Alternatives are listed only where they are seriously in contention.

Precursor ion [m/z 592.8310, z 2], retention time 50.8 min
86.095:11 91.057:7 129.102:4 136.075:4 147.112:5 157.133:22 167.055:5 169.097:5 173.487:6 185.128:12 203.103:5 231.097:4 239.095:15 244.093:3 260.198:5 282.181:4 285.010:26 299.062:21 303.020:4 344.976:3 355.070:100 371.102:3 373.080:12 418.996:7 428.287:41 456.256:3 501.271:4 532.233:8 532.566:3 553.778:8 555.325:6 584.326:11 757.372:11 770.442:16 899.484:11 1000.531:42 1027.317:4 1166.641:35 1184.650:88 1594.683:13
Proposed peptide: ALTEDQVPALK
Confidence: secure
Mods: none | Molecular formula: C52H89N13O18 | Matched intensity: 45% | Bond coverage: 6 of 10 | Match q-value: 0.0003 | Source protein: Microtubule-associated protein 4 (MAP4, P27816) | Protein positions: 543-553 | Taxon: Homo sapiens | Observed mass: 1183.647 Da
Matched peaks:
| m/z | ion |
|---|---|
| 147.112 | y1 |
| 260.198 | y2 |
| 428.287 | y4 |
| 770.442 | y7 |
| 899.484 | y8 |
| 1000.531 | y9 |
| 185.128 | b2 |
| 757.372 | b7 |
| 129.102 | y1-H2O |
| 157.133 | a2 |
| 1184.650 | precursor |
| 282.181 | int. PAL |
| 86.095 | immonium L/I |

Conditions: The sample was sourced from Homo sapiens. Enzyme: none (no digestion step). Spectra were acquired on Orbitrap Fusion.